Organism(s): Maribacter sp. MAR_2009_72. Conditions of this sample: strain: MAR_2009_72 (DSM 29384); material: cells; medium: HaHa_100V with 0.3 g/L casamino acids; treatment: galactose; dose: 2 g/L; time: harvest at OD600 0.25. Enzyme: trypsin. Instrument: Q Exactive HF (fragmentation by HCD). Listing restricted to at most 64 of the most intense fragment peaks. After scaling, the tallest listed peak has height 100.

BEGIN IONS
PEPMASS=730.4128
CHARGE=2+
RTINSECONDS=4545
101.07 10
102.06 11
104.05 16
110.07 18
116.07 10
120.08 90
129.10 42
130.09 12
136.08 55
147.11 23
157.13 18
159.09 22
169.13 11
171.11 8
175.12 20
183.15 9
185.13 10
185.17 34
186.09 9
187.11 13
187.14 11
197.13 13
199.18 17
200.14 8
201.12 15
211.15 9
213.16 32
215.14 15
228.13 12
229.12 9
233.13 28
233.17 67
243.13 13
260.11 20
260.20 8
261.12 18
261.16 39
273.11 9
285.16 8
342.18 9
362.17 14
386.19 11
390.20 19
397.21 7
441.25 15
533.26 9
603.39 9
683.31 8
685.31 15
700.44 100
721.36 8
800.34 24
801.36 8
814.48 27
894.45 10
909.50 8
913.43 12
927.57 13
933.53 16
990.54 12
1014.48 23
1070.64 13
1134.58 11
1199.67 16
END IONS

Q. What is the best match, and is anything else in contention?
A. FLEE(me)LNPPFVLK
Certainty: 90%

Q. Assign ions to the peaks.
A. 102.06 imm(E) | 120.08 imm(F) | 129.10 y1-H2O+ | 130.09 y1-NH3+ | 147.11 y1+ | 233.17 a2+ | 260.20 y2+ | 261.16 b2+ | 342.18 internal PPF | 386.19 internal LEE(me) | 390.20 b3+ | 441.25 internal PPFV | 533.26 b4+ | 603.39 y5+ | 700.44 y6+ | 814.48 y7+ | 927.57 y8+ | 1199.67 y10+

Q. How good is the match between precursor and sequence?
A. We calculate m/z 730.4134, so the error is -0.8 ppm.

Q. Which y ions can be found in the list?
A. y1, y2, y5, y6, y7, y8 and y10.

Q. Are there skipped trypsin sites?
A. No.